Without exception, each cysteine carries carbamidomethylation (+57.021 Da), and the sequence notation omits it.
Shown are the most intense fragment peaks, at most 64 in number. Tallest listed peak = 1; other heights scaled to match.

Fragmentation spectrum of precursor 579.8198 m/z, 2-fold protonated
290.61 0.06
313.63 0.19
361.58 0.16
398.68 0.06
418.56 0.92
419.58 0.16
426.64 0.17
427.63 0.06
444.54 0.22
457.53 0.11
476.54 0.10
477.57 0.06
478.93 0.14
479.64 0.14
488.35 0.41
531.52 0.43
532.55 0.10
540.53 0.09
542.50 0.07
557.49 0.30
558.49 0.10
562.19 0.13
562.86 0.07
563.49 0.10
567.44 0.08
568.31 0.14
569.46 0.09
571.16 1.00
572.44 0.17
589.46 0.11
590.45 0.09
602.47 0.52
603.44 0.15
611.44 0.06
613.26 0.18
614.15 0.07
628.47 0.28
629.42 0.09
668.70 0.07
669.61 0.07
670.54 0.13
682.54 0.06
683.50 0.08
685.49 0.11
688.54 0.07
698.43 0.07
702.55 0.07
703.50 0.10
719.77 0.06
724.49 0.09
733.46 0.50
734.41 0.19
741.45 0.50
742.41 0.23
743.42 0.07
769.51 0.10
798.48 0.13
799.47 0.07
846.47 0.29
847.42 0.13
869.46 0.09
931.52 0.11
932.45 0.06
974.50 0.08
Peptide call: IAQLMALGADR (99%)
Modified residues: none | Molecular formula: C49H87N15O15S | Monoisotopic mass: 1157.6227 Da | Precursor error: +2.0 ppm | Matched intensity: 61% | Backbone bonds with an ion: 8 of 10 | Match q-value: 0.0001 | Protein's organism: Chlamydomonas reinhardtii | Observed mass: 1157.625 Da | Residues the ladder does not order: I1-A2, D10-R11
Labelled peaks:
mz,ion
571.16,prec-H2O++
418.56,y4
602.47,y6
733.46,y7
741.45,b7
531.52,y5
557.49,b5
846.47,y8
628.47,b6
742.41,b7 M+1
734.41,y7 M+1
361.58,y3
419.58,y4 M+1
603.44,y6 M+1
847.42,y8 M+1
798.48,b8
558.49,b5 M+1
532.55,y5 M+1
629.42,b6 M+1
724.49,b7-NH3
540.53,b5-NH3
869.46,b9
974.50,y9
799.47,b8 M+1
611.44,b6-NH3

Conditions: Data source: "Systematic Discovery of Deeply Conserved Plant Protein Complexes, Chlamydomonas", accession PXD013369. Source organism: Chlamydomonas reinhardtii. The sample: run type: fraction series; material: whole cells; fraction: 50. The protease used was trypsin. Dissociation method: CID. Fragment m/z values are accurate only to about 0.5.